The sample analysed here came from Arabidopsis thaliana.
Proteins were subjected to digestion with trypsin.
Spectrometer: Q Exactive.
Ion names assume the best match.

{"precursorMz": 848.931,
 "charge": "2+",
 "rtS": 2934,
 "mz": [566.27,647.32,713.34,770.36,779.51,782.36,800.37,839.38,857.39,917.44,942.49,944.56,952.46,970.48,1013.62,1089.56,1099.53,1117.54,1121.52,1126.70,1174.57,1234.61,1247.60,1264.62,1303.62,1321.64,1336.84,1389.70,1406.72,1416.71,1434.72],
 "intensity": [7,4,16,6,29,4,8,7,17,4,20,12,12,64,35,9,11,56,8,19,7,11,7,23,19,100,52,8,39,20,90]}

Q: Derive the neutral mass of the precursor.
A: 1695.847 Da. Working: subtract the proton mass 1.00728 from the m/z, then multiply by 2.

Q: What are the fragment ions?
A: b5 = 566.27; b6 +F = 713.34; b7 +S = 800.37; b8 +G = 857.39; b9 +L = 970.48; b10 +F = 1117.54; b11 +F = 1264.62; b12 +G = 1321.64; b13 +L = 1434.72; b7-18 = 782.36; b8-18 = 839.38; b9-18 = 952.46; b10-18 = 1099.53; b11-17 = 1247.60; b12-18 = 1303.62; b13-18 = 1416.71; a9 = 942.49; a10 = 1089.56; a13 = 1406.72

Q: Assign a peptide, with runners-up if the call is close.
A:
- TVHNNFSGLFFGLPF (confident, 99%)

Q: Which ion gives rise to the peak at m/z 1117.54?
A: The peak at m/z 1117.54 is b10: the first 10 residues (TVHNNFSGLF), charge 1+.

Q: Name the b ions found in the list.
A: b5, b6, b7, b8, b9, b10, b11, b12 and b13.

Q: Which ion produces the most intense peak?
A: m/z 1321.64 = b12; the first 12 residues (TVHNNFSGLFFG), charge 1+.

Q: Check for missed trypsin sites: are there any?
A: There are none.